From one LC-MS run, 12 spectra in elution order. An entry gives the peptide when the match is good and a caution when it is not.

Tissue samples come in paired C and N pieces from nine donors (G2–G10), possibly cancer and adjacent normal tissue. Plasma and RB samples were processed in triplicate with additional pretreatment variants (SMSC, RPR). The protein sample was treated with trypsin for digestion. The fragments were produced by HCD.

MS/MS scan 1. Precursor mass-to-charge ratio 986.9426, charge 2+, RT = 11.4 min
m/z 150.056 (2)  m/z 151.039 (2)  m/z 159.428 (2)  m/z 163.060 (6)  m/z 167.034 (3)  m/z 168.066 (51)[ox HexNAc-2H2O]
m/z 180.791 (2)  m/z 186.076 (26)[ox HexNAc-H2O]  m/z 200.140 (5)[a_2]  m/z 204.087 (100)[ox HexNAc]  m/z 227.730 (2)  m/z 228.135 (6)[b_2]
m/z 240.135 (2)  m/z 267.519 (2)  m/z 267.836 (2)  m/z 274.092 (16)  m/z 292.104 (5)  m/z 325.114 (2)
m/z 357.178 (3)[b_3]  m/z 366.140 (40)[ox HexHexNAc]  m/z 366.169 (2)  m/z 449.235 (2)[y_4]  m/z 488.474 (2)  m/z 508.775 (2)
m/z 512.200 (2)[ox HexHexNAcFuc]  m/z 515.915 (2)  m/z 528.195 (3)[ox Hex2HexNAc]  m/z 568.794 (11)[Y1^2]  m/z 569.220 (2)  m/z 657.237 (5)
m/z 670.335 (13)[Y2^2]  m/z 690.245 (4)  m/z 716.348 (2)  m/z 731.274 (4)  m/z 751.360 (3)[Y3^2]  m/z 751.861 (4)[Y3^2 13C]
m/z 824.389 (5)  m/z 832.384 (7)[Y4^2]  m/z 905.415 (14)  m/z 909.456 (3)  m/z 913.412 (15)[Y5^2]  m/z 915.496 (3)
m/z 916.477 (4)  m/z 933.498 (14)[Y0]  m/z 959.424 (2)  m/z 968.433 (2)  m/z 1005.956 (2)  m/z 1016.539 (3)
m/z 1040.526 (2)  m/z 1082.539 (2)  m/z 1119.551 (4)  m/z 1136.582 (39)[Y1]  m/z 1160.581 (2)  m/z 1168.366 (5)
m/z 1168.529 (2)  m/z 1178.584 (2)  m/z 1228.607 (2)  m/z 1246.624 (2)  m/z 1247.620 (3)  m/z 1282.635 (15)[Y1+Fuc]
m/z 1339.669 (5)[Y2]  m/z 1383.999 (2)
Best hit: NLEKNSTK carrying about 1038 Da of N-glycan of unsettled composition, taking the precursor as the M+1 isotope peak (probable, 90%)

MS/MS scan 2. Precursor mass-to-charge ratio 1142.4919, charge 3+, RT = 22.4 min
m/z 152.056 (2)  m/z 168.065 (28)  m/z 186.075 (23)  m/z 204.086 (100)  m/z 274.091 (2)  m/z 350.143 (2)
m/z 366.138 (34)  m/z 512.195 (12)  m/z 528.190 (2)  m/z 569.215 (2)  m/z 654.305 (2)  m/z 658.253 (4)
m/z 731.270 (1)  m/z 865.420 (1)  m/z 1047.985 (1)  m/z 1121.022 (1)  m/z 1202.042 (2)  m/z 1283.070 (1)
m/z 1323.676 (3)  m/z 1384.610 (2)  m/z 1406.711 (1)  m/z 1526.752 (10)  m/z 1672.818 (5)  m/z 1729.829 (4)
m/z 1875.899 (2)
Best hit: no confident match

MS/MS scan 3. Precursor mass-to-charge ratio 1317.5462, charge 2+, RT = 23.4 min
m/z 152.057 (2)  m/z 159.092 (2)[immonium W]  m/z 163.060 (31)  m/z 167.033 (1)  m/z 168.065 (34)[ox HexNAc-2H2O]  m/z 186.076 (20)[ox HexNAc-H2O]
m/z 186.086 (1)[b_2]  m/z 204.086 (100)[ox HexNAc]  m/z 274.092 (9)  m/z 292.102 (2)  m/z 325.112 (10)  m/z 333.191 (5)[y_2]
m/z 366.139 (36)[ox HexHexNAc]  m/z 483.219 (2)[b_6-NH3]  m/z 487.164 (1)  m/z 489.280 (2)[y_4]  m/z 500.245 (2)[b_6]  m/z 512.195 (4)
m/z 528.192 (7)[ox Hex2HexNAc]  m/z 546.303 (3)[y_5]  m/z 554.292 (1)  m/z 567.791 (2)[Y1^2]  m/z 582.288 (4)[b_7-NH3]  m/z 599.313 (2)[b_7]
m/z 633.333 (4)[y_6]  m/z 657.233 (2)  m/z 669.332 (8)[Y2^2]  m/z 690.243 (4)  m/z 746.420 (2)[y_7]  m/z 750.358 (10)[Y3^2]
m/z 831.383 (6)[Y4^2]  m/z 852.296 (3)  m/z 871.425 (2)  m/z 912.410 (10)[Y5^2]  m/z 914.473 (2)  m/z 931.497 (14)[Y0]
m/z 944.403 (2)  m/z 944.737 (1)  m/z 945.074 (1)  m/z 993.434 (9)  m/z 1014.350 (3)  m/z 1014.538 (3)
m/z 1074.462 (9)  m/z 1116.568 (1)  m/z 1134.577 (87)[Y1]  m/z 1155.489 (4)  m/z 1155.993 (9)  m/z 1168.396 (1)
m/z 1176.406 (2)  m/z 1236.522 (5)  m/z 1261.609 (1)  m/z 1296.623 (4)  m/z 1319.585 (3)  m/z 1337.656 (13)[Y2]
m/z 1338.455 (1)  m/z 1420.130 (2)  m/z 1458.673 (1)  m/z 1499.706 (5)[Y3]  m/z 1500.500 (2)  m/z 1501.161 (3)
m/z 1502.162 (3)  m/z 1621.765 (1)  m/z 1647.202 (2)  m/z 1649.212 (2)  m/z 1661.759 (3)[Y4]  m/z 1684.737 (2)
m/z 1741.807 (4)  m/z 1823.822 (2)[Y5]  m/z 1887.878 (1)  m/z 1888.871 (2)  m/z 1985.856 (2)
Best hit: ANLSGGVWK with an N-glycan of about 1703 Da, composition not settled (probable, 90%)

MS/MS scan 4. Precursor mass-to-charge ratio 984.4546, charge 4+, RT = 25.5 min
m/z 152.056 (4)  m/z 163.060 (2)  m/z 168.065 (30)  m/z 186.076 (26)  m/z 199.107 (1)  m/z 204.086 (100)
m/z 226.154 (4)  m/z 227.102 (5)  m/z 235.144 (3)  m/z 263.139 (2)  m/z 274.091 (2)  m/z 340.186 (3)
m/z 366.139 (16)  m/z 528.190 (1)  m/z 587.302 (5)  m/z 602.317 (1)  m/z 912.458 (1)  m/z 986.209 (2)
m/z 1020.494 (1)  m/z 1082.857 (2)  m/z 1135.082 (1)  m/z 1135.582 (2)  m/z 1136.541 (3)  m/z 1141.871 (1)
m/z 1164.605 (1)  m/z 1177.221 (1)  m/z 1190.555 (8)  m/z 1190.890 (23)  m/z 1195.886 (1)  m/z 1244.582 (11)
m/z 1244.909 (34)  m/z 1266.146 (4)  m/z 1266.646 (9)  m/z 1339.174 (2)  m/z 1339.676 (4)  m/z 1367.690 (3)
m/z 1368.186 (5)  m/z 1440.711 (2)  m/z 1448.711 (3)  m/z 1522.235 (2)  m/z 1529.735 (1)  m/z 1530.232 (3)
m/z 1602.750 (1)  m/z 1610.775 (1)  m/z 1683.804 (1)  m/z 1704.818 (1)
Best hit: no reliable match

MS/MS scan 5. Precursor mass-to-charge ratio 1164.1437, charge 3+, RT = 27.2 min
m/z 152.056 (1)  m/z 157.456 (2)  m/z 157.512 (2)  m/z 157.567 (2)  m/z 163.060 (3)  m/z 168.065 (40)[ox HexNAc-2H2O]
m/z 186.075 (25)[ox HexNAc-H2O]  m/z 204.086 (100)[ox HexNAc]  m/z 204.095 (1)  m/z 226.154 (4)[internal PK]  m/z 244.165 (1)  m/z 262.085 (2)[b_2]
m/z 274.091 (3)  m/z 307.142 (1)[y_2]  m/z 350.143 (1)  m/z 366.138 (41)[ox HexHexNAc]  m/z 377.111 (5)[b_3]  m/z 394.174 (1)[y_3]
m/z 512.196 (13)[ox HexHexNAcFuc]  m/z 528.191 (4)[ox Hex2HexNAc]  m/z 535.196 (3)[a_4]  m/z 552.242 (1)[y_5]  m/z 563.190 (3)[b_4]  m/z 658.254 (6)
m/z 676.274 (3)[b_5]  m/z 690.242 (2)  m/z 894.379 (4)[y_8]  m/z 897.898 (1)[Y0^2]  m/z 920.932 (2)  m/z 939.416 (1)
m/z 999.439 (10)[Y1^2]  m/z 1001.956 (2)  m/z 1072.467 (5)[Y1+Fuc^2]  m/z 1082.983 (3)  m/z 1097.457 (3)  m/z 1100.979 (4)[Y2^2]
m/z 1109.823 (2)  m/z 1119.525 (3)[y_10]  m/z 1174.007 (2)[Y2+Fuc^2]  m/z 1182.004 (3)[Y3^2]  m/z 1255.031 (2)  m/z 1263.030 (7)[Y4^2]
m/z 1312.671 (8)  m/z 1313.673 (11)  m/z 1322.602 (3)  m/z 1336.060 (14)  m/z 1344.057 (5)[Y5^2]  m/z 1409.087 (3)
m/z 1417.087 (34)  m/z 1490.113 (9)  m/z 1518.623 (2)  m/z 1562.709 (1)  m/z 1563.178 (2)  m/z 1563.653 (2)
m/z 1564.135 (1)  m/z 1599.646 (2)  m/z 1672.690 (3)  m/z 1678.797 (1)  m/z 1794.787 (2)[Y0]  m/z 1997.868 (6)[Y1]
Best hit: TC[+57.0215]DWLPKPNMSASC[+57.0215]K with an N-glycan of about 1696 Da, composition not settled (probable, 90%)

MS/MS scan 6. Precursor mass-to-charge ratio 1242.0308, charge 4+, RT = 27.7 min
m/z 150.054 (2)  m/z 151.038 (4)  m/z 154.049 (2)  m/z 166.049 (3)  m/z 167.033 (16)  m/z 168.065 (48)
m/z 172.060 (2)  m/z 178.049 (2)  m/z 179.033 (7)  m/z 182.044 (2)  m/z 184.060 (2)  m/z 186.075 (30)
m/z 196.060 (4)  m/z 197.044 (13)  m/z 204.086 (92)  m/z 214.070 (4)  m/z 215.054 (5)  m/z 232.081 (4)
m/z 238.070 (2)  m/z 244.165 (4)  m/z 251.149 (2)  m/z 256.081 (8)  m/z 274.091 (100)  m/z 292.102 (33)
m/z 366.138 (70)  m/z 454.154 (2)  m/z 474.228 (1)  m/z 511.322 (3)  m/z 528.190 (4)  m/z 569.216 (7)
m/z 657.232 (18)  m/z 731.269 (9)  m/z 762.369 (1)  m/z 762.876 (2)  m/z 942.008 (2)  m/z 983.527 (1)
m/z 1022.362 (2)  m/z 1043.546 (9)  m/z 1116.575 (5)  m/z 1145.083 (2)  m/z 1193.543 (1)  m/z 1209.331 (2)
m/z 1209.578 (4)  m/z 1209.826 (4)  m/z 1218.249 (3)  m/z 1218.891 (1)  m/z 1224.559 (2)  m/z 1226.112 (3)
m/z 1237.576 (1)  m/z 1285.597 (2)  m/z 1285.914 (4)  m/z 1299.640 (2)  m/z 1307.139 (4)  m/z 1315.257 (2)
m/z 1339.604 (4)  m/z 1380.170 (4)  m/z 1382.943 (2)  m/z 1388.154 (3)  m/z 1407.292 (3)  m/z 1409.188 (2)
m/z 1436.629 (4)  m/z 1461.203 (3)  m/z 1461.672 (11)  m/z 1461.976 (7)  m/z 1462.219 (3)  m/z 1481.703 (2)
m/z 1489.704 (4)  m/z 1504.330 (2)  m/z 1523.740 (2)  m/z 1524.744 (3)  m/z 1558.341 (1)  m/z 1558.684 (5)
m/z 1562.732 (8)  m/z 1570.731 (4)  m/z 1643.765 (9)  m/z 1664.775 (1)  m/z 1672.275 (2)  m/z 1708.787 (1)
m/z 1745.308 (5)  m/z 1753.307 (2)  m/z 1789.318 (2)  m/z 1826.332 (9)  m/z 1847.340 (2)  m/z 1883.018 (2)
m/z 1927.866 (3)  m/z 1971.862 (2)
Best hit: none found

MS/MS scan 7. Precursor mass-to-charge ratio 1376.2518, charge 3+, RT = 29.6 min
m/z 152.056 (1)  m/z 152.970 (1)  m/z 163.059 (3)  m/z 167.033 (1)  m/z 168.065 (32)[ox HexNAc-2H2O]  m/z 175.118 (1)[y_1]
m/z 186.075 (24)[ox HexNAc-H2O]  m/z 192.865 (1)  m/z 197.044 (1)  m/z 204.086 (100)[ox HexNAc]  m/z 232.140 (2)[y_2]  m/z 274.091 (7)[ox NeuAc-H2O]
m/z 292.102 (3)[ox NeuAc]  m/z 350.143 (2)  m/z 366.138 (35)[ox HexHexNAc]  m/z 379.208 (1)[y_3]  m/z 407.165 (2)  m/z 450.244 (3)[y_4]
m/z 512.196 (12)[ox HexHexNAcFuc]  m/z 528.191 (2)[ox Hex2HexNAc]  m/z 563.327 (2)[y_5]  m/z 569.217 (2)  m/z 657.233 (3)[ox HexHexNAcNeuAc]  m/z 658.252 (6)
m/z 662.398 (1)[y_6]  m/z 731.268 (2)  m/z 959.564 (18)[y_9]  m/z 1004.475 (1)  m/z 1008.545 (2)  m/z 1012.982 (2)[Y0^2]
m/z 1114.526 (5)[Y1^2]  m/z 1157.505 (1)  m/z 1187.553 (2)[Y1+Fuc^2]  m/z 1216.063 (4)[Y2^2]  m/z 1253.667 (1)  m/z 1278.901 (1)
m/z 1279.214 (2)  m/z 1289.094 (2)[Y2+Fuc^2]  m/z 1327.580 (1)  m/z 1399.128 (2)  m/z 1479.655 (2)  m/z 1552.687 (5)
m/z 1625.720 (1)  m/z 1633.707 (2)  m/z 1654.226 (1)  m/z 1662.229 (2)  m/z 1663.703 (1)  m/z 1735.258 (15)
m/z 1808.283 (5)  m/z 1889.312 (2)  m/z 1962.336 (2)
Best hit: SSC[+57.0215]GKEN[+2100.7615]TSDPSLVIAFGR at M+1 (probable, 90%)

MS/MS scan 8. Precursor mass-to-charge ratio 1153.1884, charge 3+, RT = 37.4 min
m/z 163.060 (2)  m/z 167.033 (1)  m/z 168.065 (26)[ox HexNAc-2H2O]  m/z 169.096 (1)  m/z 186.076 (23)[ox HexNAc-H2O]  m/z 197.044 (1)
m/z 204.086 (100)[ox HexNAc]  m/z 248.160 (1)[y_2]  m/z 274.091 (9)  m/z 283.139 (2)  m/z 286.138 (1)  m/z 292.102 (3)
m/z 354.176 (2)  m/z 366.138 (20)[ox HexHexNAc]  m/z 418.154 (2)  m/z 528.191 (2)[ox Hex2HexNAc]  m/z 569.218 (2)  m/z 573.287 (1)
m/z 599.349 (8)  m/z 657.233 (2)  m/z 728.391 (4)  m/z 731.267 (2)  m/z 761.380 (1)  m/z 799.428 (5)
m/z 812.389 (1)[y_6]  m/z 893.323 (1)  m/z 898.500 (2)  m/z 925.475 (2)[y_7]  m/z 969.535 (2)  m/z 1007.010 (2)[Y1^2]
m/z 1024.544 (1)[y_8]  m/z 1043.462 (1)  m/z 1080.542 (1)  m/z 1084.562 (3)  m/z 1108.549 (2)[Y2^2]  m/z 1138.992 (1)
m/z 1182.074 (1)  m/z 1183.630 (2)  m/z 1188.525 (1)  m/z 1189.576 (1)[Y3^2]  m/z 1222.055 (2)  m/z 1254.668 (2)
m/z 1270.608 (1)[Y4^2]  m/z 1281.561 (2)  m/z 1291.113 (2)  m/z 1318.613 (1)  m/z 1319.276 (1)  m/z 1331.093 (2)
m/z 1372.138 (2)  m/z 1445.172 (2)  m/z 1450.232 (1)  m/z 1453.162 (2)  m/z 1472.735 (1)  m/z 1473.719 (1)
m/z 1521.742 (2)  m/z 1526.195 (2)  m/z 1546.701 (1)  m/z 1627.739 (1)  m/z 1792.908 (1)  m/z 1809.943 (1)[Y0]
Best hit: LNDTTLQVLNTWYTK carrying about 1648 Da of N-glycan of unsettled composition (probable, 90%)

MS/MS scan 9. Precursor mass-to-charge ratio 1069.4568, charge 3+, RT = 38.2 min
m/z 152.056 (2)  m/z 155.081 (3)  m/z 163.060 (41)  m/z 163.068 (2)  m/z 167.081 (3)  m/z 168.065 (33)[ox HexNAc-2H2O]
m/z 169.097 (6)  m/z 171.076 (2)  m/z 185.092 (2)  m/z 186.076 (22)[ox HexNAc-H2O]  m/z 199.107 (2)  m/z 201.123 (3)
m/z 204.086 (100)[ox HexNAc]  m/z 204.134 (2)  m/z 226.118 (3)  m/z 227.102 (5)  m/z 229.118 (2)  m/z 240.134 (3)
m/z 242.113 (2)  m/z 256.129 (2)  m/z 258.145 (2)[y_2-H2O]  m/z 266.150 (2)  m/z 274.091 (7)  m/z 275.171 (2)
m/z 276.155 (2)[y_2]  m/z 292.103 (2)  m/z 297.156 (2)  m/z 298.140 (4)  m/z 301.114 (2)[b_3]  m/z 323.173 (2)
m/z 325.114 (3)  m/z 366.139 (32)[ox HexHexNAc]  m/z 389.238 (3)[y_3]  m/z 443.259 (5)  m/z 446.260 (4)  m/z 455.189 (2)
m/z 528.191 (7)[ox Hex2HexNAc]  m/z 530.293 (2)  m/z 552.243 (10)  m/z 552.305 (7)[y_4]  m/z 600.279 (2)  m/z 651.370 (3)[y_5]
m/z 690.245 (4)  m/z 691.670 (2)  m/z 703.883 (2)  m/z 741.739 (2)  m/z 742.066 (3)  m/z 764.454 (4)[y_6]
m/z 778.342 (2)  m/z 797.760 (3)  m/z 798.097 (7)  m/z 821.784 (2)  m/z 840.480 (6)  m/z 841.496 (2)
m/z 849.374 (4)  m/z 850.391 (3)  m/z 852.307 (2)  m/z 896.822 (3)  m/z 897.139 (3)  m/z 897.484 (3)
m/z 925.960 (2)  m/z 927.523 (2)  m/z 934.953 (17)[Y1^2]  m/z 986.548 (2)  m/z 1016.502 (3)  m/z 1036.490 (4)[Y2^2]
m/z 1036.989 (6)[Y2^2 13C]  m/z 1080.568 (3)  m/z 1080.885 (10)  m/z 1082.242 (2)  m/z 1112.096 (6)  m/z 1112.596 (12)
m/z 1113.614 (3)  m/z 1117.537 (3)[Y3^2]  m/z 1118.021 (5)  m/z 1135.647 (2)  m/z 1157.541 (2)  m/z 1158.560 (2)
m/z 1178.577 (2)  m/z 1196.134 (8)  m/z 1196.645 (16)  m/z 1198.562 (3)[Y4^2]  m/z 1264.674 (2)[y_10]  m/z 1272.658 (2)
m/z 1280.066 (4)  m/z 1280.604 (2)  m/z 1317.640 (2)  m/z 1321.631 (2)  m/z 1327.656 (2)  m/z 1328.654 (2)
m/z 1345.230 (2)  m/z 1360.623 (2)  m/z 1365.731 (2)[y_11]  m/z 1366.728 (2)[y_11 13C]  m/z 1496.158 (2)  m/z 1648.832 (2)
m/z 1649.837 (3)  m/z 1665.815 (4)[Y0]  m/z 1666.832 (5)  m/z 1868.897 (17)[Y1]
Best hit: DNATEEEILVYLEK carrying about 1541 Da of N-glycan of unsettled composition (probable, 90%)

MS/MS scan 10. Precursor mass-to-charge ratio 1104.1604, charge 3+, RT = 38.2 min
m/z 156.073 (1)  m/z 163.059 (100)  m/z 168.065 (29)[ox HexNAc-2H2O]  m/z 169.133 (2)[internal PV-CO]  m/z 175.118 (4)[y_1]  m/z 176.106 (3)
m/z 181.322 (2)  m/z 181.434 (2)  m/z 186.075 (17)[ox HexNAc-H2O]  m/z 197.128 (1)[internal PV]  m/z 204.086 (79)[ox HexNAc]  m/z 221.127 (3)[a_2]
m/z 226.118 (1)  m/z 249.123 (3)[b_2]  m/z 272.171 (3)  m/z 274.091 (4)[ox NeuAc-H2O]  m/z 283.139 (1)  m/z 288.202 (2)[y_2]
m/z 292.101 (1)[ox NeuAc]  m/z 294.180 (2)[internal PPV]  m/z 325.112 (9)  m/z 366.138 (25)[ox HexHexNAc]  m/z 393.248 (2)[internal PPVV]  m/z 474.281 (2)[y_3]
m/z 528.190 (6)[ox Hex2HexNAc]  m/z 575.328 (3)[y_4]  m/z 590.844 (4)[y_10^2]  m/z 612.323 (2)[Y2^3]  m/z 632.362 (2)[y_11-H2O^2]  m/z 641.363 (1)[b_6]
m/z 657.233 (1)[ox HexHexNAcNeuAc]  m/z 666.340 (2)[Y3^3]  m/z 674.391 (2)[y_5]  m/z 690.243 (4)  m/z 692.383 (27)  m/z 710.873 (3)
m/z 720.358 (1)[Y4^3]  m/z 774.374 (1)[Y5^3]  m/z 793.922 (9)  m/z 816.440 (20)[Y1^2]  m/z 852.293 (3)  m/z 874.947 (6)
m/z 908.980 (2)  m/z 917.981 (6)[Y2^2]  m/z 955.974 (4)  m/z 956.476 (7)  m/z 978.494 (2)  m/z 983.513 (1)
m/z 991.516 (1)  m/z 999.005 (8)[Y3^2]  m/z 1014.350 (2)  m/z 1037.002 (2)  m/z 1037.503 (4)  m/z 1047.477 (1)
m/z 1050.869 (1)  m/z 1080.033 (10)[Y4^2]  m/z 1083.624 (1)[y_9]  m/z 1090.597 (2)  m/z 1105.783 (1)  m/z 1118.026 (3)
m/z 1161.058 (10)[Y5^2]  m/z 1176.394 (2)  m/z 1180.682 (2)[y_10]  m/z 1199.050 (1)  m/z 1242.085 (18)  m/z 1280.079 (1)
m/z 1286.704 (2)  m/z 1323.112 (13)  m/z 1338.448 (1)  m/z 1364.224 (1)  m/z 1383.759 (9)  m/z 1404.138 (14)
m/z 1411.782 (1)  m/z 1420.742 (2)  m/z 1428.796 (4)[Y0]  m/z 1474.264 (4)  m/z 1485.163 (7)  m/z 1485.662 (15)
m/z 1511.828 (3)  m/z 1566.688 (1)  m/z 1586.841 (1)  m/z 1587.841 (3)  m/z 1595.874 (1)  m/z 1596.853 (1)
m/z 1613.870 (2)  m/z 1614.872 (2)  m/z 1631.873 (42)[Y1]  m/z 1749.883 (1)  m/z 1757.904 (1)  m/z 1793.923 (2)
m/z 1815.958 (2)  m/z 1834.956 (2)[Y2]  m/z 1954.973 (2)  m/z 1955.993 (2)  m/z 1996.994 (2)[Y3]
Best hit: FTPPVVNVTWLR carrying about 1882 Da of N-glycan of unsettled composition (probable, 90%)

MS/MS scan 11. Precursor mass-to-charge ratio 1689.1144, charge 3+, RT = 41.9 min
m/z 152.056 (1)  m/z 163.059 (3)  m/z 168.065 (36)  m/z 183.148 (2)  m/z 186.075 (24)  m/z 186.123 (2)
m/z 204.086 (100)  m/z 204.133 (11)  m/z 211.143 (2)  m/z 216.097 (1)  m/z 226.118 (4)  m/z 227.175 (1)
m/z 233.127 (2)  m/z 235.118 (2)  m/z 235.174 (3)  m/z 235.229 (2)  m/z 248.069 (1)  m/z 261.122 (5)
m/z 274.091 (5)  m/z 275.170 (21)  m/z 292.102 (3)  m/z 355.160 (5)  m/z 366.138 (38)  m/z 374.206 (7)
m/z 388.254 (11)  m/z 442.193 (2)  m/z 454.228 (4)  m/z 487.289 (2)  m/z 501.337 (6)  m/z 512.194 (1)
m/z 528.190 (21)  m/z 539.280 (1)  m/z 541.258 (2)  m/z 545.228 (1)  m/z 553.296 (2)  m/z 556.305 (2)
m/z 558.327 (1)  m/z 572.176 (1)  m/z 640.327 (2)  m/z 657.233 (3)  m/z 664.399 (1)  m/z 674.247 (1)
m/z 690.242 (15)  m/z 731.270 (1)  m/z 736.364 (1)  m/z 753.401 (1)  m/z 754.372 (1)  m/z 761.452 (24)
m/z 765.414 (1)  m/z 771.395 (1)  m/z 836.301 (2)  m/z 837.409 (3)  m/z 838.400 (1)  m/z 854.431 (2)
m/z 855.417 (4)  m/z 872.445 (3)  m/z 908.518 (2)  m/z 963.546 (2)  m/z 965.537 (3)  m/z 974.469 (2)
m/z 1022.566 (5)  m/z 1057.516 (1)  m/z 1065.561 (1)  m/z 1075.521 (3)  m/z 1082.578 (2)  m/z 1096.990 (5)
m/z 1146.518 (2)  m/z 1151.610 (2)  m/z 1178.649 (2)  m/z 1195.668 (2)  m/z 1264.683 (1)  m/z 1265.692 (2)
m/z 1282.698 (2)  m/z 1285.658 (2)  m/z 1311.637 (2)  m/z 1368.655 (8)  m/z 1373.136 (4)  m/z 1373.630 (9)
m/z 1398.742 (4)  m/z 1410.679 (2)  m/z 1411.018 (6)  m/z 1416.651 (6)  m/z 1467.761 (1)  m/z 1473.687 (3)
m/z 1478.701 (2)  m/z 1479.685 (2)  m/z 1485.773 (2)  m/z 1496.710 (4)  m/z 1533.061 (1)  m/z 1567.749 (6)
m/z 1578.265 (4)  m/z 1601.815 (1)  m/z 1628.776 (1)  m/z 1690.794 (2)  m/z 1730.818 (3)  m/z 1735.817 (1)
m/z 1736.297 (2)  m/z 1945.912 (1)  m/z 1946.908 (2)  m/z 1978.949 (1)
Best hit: not identified

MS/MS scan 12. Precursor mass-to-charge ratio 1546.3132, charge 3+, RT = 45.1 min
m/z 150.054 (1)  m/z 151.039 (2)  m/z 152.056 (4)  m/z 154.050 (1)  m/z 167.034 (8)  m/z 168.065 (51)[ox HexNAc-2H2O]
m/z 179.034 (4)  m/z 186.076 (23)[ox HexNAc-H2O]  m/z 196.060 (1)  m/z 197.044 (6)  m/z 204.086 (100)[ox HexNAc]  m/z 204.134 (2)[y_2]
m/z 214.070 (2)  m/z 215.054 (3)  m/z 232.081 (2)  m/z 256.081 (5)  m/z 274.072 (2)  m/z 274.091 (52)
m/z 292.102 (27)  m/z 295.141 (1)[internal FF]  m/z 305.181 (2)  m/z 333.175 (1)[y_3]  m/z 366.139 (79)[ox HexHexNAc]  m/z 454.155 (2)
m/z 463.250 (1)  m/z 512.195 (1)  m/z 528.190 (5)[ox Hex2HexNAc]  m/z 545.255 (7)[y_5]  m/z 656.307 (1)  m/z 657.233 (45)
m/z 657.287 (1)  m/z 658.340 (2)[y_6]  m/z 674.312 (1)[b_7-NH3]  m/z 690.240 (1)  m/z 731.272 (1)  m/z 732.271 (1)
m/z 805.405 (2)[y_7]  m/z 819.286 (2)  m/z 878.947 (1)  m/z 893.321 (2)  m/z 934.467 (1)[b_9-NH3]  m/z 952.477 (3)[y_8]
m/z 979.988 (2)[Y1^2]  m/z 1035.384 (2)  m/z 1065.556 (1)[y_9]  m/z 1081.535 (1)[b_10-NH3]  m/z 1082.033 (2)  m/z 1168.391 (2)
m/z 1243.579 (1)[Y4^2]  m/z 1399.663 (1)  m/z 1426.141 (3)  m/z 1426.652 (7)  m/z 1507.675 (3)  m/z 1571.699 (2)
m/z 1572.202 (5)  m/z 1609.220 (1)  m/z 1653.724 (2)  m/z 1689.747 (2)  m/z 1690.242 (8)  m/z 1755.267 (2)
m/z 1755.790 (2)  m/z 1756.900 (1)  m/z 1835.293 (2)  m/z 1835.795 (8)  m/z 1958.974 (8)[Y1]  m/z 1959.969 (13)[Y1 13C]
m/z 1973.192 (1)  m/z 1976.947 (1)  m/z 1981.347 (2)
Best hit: YLGNATAIFFLPDEGK carrying about 2880 Da of N-glycan of unsettled composition, taking the precursor as the M+1 isotope peak (probable, 90%)